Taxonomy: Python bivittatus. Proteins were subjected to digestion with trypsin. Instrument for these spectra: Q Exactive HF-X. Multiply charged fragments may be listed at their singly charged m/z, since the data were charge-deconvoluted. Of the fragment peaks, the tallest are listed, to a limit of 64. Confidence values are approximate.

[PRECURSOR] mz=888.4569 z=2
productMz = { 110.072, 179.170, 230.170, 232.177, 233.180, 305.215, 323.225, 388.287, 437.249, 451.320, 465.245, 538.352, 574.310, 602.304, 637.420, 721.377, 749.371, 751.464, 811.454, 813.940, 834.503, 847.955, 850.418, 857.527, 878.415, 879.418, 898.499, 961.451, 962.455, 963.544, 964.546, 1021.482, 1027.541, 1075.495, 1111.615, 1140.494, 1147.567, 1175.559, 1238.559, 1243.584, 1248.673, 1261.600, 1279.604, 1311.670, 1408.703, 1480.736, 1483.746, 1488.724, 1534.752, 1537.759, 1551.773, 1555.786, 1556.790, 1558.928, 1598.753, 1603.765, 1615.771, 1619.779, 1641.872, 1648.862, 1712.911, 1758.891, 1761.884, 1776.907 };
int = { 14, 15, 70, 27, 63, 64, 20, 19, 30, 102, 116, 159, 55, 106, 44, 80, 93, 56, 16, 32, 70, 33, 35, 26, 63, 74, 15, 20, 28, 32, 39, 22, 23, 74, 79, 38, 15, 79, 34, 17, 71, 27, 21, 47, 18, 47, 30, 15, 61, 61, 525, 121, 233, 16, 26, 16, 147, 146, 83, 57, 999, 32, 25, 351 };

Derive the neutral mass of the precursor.
Mass (neutral) 1774.899 Da, computed as (m/z − 1.00728) × 2.

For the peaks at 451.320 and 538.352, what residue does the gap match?
gap=87.032; residue=serine (S); residue mass=87.032

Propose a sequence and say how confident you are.
(tmtpro)-C(cam)HFEM(ox)NVSK(tmtpro)
P(correct): 99%

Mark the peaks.
538.35 y2
465.25 b1
602.30 b2
451.32 y1
749.37 b3
721.38 a3
1075.50 b6-CH4SO
834.50 y5-CH4SO
305.22 tag ion
878.42 b4
751.46 y4
574.31 a2
1311.67 y8
637.42 y3
964.55 y6-CH4SO isotope
850.42 a4
1238.56 b7
963.54 y6-CH4SO
437.25 a1
1261.60 b8-CH4SO
1027.54 y6
961.45 b5-CH4SO
898.50 y5
110.07 immonium H

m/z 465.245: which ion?
m/z 465.245 is assigned as b1, that is, the first residue (C), charge 1+.

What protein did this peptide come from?
Titin (TTN, A0A9F5I8Y1), residues 32246 to 32254.

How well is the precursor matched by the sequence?
Calculation gives m/z 888.4569, hence an error of +0.1 ppm.

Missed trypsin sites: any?
Missed sites: 0.